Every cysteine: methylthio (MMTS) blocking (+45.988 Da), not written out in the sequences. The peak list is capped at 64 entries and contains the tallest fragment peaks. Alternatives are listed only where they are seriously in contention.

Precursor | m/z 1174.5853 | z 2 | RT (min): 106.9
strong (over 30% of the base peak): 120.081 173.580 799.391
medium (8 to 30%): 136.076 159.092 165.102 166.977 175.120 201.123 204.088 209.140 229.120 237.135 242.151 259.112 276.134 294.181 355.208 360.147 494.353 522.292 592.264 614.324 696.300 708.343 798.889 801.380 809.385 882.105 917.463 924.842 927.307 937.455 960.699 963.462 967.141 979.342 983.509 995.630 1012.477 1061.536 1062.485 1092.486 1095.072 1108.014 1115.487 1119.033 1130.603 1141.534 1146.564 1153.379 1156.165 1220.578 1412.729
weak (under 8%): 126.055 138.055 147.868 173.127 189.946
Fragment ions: 294.18 is y2 +FK, 522.29 is y4 +EV, 237.14 is b2 +HV, 696.30 is b6, 809.39 is b7 +I, 937.46 is b8 +Q, 1141.53 is b10 +GF, 798.89 is b14++, 209.14 is a2, 120.08 is immonium F, 799.39 is b14++ M+1
Putative peptide: HVSDEQIQGFVENLMVEVFK (0.90)
Molecular formula: C105H162N26O33S; Error: +1.8 ppm; Bond coverage: 8 of 19; Organism: Mus musculus

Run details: Species sampled: Mus musculus. Conditions of this sample: material: lacrimal gland; strain: NOR/LtJ (NOD-derived); health: Sjögren's disease model (dry eye); time: 38 weeks of age; extract: urea lysate, S-Trap tryptic digest. The proteins underwent trypsin digestion. The mass spectrometer used was Orbitrap Fusion ETD, with HCD as the fragmentation method.